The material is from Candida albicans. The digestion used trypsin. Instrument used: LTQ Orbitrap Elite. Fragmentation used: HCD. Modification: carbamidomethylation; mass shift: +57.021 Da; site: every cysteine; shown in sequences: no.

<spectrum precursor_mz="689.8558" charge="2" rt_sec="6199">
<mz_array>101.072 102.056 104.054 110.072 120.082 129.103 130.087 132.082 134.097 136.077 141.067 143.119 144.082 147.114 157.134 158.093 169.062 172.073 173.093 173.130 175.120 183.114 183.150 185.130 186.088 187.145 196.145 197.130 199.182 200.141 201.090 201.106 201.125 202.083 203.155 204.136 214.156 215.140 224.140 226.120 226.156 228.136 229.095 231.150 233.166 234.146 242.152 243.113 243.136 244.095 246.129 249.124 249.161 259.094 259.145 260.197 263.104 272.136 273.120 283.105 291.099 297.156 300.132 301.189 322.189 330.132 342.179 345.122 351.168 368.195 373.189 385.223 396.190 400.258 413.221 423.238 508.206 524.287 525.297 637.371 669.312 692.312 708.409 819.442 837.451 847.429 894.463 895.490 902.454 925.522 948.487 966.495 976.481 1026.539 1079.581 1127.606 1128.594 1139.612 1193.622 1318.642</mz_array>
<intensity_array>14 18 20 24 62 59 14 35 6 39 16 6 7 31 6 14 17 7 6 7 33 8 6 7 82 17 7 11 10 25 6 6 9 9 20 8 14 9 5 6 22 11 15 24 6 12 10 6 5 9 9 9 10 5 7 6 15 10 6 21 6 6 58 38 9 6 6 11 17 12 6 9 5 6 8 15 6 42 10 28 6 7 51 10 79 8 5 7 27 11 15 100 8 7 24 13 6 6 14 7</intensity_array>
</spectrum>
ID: ANNLEEAITTFR [near certain, 99%]
Mods: none; Precursor mass error: +5.9 ppm; Matched intensity: 53%; Bond coverage: 10 of 11; Protein: Coatomer subunit alpha (CAALFM_C301720CA, A0A1D8PJB0); Order taken from the database: A1-N2
Interpreted peaks: 966.495 -> y8, 186.088 -> b2, 837.451 -> y7, 120.082 -> immonium F, 300.132 -> b3, 708.409 -> y6, 524.287 -> y4, 175.120 -> y1, 637.371 -> y5, 200.141 -> internal NL-CO, 1079.581 -> y9, 283.105 -> b3-NH3, 102.056 -> immonium E, 187.145 -> internal IT-CO, 169.062 -> b2-NH3, 423.238 -> y3, 229.095 -> internal NN, 948.487 -> y8-H2O, 1193.622 -> y10, 158.093 -> a2, 228.136 -> internal NL, 197.130 -> internal IT-H2O, 272.136 -> a3, 819.442 -> y7-H2O, 249.124 -> internal TF, 215.140 -> internal IT, 322.189 -> y2, 385.223 -> a4, 413.221 -> b4, 185.130 -> internal AI, 201.090 -> internal EA, 173.093 -> internal EA-CO, 342.179 -> internal NNL, 330.132 -> internal EEA, 157.134 -> internal AI-CO, 243.136 -> internal LE, 396.190 -> b4-NH3, 259.094 -> internal EE